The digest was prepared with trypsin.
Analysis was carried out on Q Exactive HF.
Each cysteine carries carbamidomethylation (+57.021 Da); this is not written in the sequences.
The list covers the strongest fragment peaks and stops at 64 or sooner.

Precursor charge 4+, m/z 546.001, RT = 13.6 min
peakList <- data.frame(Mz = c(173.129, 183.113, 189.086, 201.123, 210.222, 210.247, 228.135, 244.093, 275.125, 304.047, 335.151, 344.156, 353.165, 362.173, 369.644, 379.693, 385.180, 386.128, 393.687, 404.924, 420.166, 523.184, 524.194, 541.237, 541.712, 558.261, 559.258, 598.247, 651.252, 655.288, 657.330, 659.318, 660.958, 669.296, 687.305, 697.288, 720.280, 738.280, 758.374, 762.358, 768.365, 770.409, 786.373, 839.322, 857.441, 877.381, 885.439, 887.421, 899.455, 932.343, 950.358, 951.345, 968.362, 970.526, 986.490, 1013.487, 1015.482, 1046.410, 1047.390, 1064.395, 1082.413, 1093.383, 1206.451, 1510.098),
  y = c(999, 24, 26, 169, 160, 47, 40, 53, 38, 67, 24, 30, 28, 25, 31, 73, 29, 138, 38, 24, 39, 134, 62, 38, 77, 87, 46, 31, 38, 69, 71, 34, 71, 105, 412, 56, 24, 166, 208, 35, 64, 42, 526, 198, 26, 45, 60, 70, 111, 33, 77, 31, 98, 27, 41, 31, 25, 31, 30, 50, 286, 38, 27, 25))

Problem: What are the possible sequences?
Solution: TVETRDGQVINETSQHHDD
Match confidence: 99%
Other candidates: -

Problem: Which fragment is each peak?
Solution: {"a2": 173.13, "y9": 1082.41, "y7": 839.32, "b2": 201.12, "y6": 738.28, "y3": 386.13, "y4": 523.18, "y8": 968.36, "y8-H2O": 950.36, "y9²⁺": 541.71, "y17³⁺": 660.96, "b8": 887.42, "internal NE": 244.09, "y9-H2O": 1064.40, "b9": 986.49, "internal QV": 228.14, "y7²⁺": 420.17, "y5": 651.25, "internal HH": 275.13, "y6²⁺": 369.64, "y10²⁺": 598.25, "y8-NH3": 951.35, "internal TS": 189.09, "b18-H2O²⁺": 1015.48, "b2-H2O": 183.11, "y6-H2O": 720.28}

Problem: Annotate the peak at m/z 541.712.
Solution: Peak m/z 541.712 -> y9²⁺: the last 9 residues (NETSQHHDD), charge 2+.

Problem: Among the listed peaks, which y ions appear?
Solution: y3, y4, y5, y6, y7, y8, y9, y10 and y17.

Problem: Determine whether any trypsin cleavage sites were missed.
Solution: Cleavage did not occur after R5; the total is 1.